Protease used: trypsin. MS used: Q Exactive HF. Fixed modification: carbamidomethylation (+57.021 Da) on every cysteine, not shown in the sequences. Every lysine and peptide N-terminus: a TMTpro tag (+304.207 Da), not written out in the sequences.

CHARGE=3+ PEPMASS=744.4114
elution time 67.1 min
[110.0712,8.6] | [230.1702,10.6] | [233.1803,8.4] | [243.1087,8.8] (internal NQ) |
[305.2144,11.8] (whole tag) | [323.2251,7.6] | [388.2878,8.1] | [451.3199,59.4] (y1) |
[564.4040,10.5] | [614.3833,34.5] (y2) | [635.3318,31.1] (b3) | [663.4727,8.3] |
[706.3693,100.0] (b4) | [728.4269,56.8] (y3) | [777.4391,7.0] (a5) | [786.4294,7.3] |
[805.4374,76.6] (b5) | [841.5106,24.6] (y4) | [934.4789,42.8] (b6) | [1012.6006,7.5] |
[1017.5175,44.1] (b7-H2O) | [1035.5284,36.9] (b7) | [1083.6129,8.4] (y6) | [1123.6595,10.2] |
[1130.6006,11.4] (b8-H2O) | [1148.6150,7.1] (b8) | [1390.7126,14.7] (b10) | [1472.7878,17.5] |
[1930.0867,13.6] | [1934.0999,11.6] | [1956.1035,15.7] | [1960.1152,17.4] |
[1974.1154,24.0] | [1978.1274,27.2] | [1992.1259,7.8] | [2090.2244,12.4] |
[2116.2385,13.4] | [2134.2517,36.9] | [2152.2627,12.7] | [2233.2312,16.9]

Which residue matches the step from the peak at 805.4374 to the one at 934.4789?
The gap amounts to 129.0415; the matching residue is glutamate (E) at residue mass 129.0426.

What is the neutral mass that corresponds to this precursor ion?
2230.212 Da, found by subtracting 1.00728 from the m/z and multiplying the difference by 3.

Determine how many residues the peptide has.
14 residues in total.

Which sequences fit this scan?
NSEAVETLNQLNYK
Confidence: 99%

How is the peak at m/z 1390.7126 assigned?
The identity of the m/z 1390.7126 peak is b10: the first 10 residues (NSEAVETLNQ), charge 1+.